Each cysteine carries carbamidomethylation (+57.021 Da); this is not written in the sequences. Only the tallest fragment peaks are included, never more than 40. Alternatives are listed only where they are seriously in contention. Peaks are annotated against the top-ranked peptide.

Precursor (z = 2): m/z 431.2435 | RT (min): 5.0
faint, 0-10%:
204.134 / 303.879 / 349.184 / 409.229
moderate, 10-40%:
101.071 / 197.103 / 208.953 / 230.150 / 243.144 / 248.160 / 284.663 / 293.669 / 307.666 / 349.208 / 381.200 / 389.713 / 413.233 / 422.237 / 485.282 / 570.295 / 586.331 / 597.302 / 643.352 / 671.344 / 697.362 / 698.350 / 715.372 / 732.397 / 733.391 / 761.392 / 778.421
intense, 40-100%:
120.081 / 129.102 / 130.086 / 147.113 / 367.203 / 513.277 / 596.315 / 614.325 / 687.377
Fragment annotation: 147.113 y1 | 248.160 y2 | 349.208 y3 | 513.277 b5 | 614.325 b6 | 307.666 b6++ | 715.372 b7 | 129.102 y1-H2O | 130.086 y1-NH3 | 230.150 y2-H2O | 197.103 b2-NH3 | 596.315 b6-H2O | 597.302 b6-NH3 | 697.362 b7-H2O | 698.350 b7-NH3 | 349.184 b7-H2O++ | 485.282 a5 | 586.331 a6 | 687.377 a7 | 422.237 precursor-H2O++
Peptide candidates:
* GREGITTK (90%)
Mods: none
Elemental formula: C35H64N12O13
Calculated mass: 860.4716 Da
Error: +1.0 ppm
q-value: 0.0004
From protein: Titin (TTN, Q8WZ42)
Species: Homo sapiens
Observed mass: 860.472 Da

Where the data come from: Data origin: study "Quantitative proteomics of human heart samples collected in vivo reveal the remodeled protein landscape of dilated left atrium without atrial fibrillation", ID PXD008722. The sample was obtained from Homo sapiens. Deep label-free proteomics of cardiac biopsies taken during mitral valve surgery from patients with mitral valve regurgitation and dilated left atrium but no atrial fibrillation, comparing right atrium, left atrium and left ventricle. These runs cover only right atrial biopsies from three individuals, each pre-fractionated into 12 high-pH fractions. Sample conditions: material: right atrium biopsy; clinical group: mitral valve regurgitation; fraction: 6. enzyme=trypsin. The instrument in this experiment was Q Exactive; ions were fragmented by HCD.